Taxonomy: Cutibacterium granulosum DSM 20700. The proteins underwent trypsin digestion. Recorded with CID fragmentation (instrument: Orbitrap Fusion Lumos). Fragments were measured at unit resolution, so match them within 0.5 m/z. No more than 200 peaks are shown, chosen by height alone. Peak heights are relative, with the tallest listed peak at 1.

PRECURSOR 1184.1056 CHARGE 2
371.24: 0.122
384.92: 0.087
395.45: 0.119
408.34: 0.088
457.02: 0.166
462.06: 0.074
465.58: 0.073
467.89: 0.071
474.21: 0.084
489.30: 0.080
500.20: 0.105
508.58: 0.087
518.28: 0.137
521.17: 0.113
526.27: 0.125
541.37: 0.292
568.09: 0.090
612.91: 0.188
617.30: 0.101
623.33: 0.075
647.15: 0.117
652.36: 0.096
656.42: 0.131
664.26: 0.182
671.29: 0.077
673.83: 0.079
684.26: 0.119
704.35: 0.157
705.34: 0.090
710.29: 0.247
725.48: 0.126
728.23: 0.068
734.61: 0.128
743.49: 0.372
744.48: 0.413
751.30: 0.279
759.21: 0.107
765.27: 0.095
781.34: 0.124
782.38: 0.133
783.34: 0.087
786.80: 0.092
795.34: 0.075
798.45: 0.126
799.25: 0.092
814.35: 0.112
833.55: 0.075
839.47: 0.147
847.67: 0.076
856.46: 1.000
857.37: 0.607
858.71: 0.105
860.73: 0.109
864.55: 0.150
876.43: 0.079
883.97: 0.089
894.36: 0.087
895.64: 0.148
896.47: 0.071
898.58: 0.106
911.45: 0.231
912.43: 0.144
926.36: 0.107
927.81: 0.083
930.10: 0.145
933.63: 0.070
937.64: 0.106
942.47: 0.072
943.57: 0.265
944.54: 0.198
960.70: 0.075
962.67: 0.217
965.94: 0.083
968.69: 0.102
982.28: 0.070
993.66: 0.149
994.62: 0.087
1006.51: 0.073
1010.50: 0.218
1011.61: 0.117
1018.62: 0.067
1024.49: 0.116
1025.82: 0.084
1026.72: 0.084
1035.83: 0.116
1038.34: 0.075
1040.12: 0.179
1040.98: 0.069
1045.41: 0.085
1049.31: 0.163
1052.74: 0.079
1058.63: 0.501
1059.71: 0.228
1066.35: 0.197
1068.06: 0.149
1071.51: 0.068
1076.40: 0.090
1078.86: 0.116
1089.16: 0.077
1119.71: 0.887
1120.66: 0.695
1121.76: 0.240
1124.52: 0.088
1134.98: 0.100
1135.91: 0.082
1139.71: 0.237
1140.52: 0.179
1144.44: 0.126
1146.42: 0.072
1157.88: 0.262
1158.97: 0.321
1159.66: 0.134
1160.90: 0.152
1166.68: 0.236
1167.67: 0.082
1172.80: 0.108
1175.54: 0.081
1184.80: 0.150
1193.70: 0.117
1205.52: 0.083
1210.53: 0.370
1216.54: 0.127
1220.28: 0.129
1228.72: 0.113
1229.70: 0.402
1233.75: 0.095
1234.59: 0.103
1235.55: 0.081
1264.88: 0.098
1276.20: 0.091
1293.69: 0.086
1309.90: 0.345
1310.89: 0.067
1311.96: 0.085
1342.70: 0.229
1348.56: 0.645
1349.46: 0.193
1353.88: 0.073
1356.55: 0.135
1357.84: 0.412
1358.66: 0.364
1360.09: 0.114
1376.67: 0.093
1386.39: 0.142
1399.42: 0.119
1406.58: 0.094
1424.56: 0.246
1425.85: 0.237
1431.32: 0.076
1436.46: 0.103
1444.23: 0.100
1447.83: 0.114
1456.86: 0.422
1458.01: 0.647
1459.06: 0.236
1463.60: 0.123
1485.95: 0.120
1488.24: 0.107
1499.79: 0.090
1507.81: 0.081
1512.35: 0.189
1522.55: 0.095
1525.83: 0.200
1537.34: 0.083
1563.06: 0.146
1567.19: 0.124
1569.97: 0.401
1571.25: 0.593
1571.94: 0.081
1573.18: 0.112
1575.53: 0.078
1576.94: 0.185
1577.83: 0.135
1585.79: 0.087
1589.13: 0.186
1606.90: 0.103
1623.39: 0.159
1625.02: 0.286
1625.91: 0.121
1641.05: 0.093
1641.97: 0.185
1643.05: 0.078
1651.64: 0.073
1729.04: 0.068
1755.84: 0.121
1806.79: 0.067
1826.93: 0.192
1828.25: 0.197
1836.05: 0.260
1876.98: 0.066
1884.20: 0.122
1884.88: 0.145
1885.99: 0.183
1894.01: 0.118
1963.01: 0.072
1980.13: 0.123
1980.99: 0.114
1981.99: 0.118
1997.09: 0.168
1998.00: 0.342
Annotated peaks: 371.24 [y3] | 541.37 [y5] | 656.42 [y6] | 743.49 [y7] | 856.46 [y8] | 943.57 [y9] | 1058.63 [y10] | 1157.88 [y11] | 1228.72 [y12] | 1357.84 [y13] | 1456.86 [y14] | 1569.97 [y15] | 1641.05 [y16] | 1884.20 [y18] | 798.45 [b8] | 911.45 [b9] | 1010.50 [b10] | 1210.53 [b12] | 1309.90 [b13] | 1625.02 [b16] | 1826.93 [b18] | 1997.09 [b20] | 1018.62 [y20-18^2] | 710.29 [b7-17] | 781.34 [b8-17] | 894.36 [b9-17] | 993.66 [b10-17] | 1193.70 [b12-17] | 1606.90 [b16-18] | 1139.71 [b11 or y11-18] | 857.37 [y8 M+1] | 912.43 [b9 M+1] | 944.54 [y9 M+1] | 994.62 [b10-17 M+1] | 1011.61 [b10 M+1] | 1059.71 [y10 M+1] | 1310.89 [b13 M+1] | 1358.66 [y13 M+1] | 1625.91 [b16 M+1]
Top candidate: SPEAVENAIVEAVDSLSDGLPVR, 0.99
Molecular formula: C101H167N27O38 | Calculated monoisotopic mass: 2366.1965 Da | Error: +0.0 ppm | Cleavages seen: 14 of 22 | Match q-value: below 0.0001 | Protein: Glucokinase (H641_06403, U1GH70) | Protein positions: 36-58 | Neutral mass: 2366.197 Da